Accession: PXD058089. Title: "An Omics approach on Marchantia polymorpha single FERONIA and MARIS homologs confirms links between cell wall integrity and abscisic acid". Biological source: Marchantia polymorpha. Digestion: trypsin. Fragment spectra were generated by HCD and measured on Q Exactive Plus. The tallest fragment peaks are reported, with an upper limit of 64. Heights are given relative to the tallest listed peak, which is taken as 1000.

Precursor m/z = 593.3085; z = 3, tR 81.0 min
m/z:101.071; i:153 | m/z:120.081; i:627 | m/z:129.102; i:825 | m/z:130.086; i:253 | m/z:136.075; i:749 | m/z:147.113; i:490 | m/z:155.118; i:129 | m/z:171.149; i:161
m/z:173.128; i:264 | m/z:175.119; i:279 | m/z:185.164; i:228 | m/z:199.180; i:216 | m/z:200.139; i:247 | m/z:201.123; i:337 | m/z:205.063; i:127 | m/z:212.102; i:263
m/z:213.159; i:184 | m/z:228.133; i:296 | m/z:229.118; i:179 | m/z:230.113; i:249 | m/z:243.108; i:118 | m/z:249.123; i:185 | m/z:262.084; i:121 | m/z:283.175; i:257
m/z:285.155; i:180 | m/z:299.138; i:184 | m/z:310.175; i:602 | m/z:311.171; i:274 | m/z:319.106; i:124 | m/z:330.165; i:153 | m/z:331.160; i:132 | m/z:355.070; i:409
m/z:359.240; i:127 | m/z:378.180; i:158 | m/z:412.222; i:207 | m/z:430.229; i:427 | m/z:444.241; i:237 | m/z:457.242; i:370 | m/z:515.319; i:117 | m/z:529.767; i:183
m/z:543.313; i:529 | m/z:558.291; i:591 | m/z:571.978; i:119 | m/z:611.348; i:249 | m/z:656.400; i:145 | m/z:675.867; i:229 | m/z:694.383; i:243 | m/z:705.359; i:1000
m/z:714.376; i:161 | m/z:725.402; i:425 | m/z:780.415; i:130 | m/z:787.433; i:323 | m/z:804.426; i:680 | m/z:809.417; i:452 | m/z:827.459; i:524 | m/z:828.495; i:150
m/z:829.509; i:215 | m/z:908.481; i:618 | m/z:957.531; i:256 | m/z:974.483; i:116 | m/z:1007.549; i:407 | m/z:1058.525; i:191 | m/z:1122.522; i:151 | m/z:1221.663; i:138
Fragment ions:
120.081	imm F
129.102	y1-H2O
130.086	y1-NH3
136.075	imm Y
147.113	y1
185.164	int. VI-CO
205.063	int. GM[Oxidation]
213.159	int. VI
228.133	int. LGG
249.123	int. FT
262.084	int. GGM[Oxidation]
285.155	int. LGGG
310.175	y2
319.106	int. GGGM[Oxidation]
331.160	b3
412.222	b4-H2O
430.229	b4
457.242	y3
515.319	a5
543.313	b5
558.291	y4
571.978	prec-CH4SO+++
656.400	b6
705.359	y5
804.426	y6
827.459	b9
1058.525	y10-CH4SO
1122.522	y10
Possible peptides:
1. SDKVILGGGM[Oxidation]VFTFYK [99%]
Precursor mass error: -4.7 ppm; Intensity explained: 54%; Backbone bonds with an ion: 11 of 15; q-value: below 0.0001; Protein: Phosphoglycerate kinase (AXG93_1543s1030, A0A176VXE6); Residues: 314-329; Species: Marchantia polymorpha; Residues the ladder does not order: S1-K3
Probably mixed in: GATVVETLVVDEYVKR, 3+, precursor 593.33. Ions: y1 175.119, b3 230.113, y5 694.383, y6 809.417, y7 908.481, y8 1007.549